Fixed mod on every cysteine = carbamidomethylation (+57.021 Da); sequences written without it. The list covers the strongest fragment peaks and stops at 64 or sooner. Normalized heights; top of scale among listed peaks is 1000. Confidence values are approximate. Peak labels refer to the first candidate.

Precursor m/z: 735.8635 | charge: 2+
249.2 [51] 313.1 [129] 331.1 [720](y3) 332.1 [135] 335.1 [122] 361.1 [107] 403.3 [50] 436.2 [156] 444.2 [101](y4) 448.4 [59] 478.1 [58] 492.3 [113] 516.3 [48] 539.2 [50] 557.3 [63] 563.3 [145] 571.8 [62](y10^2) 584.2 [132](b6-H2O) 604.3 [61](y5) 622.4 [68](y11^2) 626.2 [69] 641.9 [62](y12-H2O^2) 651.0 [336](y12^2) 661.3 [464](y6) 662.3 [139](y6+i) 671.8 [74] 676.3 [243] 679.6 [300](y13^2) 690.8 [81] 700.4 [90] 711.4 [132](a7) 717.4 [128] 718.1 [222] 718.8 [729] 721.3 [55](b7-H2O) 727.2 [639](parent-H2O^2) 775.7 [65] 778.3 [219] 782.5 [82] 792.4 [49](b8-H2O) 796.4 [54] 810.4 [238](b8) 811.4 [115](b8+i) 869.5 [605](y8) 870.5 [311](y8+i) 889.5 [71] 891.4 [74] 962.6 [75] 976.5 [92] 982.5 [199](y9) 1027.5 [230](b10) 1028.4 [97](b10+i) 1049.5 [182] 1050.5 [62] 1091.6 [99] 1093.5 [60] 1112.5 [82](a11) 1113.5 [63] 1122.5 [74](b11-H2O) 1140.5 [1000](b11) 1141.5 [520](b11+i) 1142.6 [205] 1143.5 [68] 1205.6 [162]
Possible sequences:
1. LGGTCLHAGCIPSK, confident, 99%
Calculated mass: 1469.7119 Da
Mass error: +0.4 ppm
Bond coverage: 10 of 13
Protein's organism: Thermaerobacillus caldiproteolyticus
Observed mass: 1469.712 Da
Stretches of unproven order: H7-A8, P12-K14

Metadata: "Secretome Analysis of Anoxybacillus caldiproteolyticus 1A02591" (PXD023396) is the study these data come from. Species: Thermaerobacillus caldiproteolyticus. Sample details: strain: 1A02591; material: culture supernatant (secretome); medium: casein medium (0.3% casein, 0.2% yeast extract, artificial seawater, pH 7.5); time: 12 h growth at 55°C; extract: TCA/acetone precipitated proteins, trypsin digest; genome: JAEILW000000000. Peptides were generated by digestion with trypsin. How were the spectra acquired? On LTQ Orbitrap Elite, using CID. Fragments were measured at unit resolution, so match them within 0.5 m/z.